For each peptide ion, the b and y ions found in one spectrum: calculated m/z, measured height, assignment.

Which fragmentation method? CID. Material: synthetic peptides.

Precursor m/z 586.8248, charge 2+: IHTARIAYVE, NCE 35
    "513.298","100" = b9++
    "922.499","36" = y8
    "463.764","32" = b8++
    "530.283","17" = y9++
    "251.150","16" = b2
    "926.521","16" = b8
    "763.457","15" = b7
    "1025.589","14" = b9
    "821.452","6" = y7
    "247.129","5" = y2
    "410.192","4" = y3
    "352.198","3" = b3
    "579.336","3" = b5
    "692.420","3" = b6
    "290.172","2" = b5++
    "382.232","2" = b7++
    "423.235","2" = b4
    "750.414","2" = y6
    "481.229","1" = y4

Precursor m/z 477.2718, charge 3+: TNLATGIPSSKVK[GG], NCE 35
    "380.222","100" = y6++
    "671.372","19" = b7
    "465.274","17" = y8++
    "607.859","11" = y11++
    "759.436","11" = y6
    "558.288","8" = b6
    "216.098","6" = b2
    "551.317","6" = y10++
    "329.182","4" = b3
    "515.798","4" = y9++
    "400.219","3" = b4
    "575.351","3" = y4
    "662.383","3" = y5
    "261.156","2" = y1
    "488.319","1" = y3
    "501.267","1" = b5
    "585.330","1" = b12++

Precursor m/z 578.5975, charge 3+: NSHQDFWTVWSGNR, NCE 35
    "619.295","100" = y5
    "694.805","71" = b11++
    "558.249","52" = b9++
    "346.183","43" = y3
    "651.289","43" = b10++
    "433.215","41" = y4
    "508.715","13" = b8++
    "310.151","12" = y5++
    "718.363","12" = y6
    "458.191","10" = b7++
    "1115.490","9" = b9
    "819.411","8" = y7
    "915.374","8" = b7
    "503.249","7" = y8++
    "729.295","7" = b6
    "359.685","6" = y6++
    "410.209","6" = y7++
    "1016.422","6" = b8
    "723.315","3" = b12++
    "289.162","2" = y2
    "766.855","2" = y12++
    "780.337","2" = b13++
    "634.296","1" = y10++

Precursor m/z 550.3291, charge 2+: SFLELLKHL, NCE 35
    "433.279","100" = y7++
    "484.782","65" = b8++
    "235.108","53" = b2
    "752.466","50" = y6
    "269.161","49" = y2
    "865.551","40" = y7
    "510.340","38" = y4
    "623.424","38" = y5
    "506.813","32" = y8++
    "397.256","27" = y3
    "348.192","24" = b3
    "477.234","21" = b4
    "590.318","20" = b5
    "703.403","18" = b6
    "376.737","9" = y6++
    "416.252","4" = b7++
    "312.216","2" = y5++
    "831.497","2" = b7
    "968.556","1" = b8

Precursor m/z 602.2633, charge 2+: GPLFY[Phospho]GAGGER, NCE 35
    "936.361","100" = y8
    "789.293","94" = y7
    "546.263","66" = y6
    "525.226","58" = y9++
    "658.264","34" = b5
    "418.204","26" = y4
    "468.684","23" = y8++
    "1049.445","20" = y9
    "268.166","16" = b3
    "786.322","15" = b7
    "573.753","14" = y10++
    "415.234","12" = b4
    "361.183","10" = y3
    "489.242","8" = y5
    "843.344","6" = b8
    "1029.408","6" = b10
    "715.285","5" = b6
    "304.162","2" = y2
    "175.119","1" = y1
    "900.365","1" = b9

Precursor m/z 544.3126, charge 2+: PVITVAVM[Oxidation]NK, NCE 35
    "891.497","100" = y8
    "578.297","72" = y5
    "778.413","72" = y7
    "197.128","35" = b2
    "677.365","33" = y6
    "507.260","29" = y4
    "310.213","25" = b3
    "510.329","19" = b5
    "408.191","17" = y3
    "411.260","17" = b4
    "581.366","16" = b6
    "680.434","9" = b7
    "827.470","6" = b8
    "990.565","5" = y9
    "446.252","4" = y8++
    "261.156","3" = y2
    "941.512","2" = b9

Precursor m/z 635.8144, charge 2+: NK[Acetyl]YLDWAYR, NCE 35
    "986.473","100" = y7
    "285.156","49" = b2
    "823.410","43" = y6
    "710.326","33" = y5
    "448.219","29" = b3
    "431.708","27" = b6++
    "595.299","27" = y4
    "578.793","23" = y8++
    "409.219","21" = y3
    "561.303","17" = b4
    "338.182","15" = y2
    "676.330","14" = b5
    "862.409","14" = b6
    "933.446","8" = b7
    "1096.510","8" = b8
    "548.759","3" = b8++

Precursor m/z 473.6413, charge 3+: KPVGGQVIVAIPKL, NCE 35
    "439.266","100" = b5
    "541.371","55" = y5
    "640.439","55" = y6
    "390.242","51" = b8++
    "357.250","27" = y3
    "531.837","27" = b11++
    "320.723","24" = y6++
    "666.393","24" = b7
    "377.265","16" = y7++
    "779.477","16" = b8
    "333.700","10" = b7++
    "260.197","8" = y2
    "426.799","8" = y8++
    "644.411","8" = b13++
    "753.523","6" = y7
    "226.155","4" = b2
    "567.325","4" = b6
    "580.364","4" = b12++
    "325.223","2" = b3
    "597.384","2" = y12++